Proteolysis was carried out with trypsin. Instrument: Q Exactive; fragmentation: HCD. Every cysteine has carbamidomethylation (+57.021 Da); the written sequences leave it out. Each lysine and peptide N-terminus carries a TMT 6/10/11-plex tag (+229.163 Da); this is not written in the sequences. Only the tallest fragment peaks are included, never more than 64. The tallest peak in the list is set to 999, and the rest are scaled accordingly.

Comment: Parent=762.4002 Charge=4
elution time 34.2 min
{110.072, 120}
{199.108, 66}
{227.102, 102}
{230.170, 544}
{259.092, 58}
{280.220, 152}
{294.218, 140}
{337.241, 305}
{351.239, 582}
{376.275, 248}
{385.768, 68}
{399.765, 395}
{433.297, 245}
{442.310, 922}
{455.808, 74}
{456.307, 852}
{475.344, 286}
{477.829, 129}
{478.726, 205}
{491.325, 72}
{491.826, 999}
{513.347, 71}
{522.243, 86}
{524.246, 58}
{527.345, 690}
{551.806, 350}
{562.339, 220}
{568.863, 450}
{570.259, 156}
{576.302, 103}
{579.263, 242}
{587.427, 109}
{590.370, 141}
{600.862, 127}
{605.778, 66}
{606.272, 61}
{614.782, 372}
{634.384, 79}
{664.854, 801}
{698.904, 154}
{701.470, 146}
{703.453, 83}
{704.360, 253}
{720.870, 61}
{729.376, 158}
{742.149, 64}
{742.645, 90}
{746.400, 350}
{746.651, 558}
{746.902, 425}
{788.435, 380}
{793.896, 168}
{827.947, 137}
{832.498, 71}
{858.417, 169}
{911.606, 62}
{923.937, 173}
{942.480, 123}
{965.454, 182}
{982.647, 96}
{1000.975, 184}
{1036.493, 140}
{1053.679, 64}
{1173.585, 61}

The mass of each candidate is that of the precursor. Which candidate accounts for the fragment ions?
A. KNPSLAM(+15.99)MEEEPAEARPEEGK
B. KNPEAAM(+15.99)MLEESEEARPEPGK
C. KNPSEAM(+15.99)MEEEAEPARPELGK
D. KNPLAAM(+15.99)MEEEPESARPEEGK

Pick D, KNPLAAM(+15.99)MEEEPESARPEEGK.

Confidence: almost certain, 98%
Fragment annotation: 199.11 int. EP-CO, 227.10 int. EP, 230.17 tag ion, 259.09 int. EE, 294.22 b1++, 351.24 b2++, 376.28 y1+, 399.77 b3++, 433.30 y2+, 456.31 b4++, 491.83 b5++, 527.35 b6++, 551.81 y8++, 562.34 y3+, 587.43 b1+, 600.86 b7++, 664.85 y10++, 701.47 b2+, 729.38 y11++, 746.40 p-CH4SO++++, 746.65 p-CH4SO++++ M+1, 746.90 p-CH4SO++++ M+2, 788.44 y5+, 793.90 y12++, 858.42 y13++, 911.61 b4+, 923.94 y14++, 982.65 b5+, 1053.68 b6+